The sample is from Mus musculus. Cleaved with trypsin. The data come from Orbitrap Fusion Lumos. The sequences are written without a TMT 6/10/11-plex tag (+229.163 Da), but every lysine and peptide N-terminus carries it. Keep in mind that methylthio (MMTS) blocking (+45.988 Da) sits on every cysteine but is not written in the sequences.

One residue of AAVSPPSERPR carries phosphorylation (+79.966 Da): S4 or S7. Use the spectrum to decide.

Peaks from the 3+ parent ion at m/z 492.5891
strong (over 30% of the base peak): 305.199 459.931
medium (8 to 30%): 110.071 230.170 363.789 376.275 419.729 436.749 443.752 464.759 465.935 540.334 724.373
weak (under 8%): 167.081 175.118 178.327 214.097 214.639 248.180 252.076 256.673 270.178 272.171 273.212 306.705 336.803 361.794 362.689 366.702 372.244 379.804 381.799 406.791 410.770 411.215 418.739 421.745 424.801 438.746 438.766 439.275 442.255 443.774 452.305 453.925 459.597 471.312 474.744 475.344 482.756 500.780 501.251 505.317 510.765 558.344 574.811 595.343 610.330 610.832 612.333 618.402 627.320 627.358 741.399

The modification sits at S4, so the peptide is AAVS(ph)PPSERPR. y7^2+ at 419.729 and y6 at 741.399 will fit S4 but will not fit S7.

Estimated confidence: confident
What each peak is: y1 at 175.118 | y3^2+ at 214.639 | cleaved tag at 230.170 | y2 at 272.171 | a1 at 273.212 | y6-NH3^2+ at 362.689 | b2 at 372.244 | y7-NH3^2+ at 411.215 | y7^2+ at 419.729 | prec-H3PO4^3+ at 459.931 | b3 at 471.312 | b4-H3PO4 at 540.334 | y5-NH3 at 627.320 | y6-NH3 at 724.373 | y6 at 741.399